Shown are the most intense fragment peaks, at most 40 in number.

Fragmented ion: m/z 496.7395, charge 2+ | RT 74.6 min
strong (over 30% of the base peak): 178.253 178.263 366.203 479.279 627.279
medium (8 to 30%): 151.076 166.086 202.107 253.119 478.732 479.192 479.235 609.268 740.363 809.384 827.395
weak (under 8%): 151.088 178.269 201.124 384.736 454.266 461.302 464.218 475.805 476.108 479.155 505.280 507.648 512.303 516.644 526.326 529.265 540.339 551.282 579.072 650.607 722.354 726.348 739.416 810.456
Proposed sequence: FTASGYLSF
Probability: 99%
PTMs: none | Elemental formula: C48H65N9O14 | Mass error: -0.7 ppm | Share of listed intensity explained: 46% | From protein: Membrane protein MLC1 (MLC1, Q15049) | Organism: Homo sapiens | Precursor neutral mass: 991.464 Da | Order taken from the database: F1-G5
Fragment ions:
* 627.279 = b6
* 366.203 = y3
* 827.395 = b8
* 740.363 = b7
* 253.119 = y2
* 166.086 = y1
* 609.268 = b6-H2O
* 809.384 = b8-H2O
* 726.348 = y7-H2O
* 722.354 = b7-H2O
* 201.124 = int. LS
* 529.265 = y4
* 464.218 = b5

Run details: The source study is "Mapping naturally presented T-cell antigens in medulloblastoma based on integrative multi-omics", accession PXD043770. Sample organism: Homo sapiens. Sample conditions: material: brain tumor tissue; clinical group: medulloblastoma; extract: HLA class I immunoprecipitation (W6/32). Take into account that no protease digestion was applied to these peptides. MS2 spectra: CID, acquired on Orbitrap Fusion Lumos.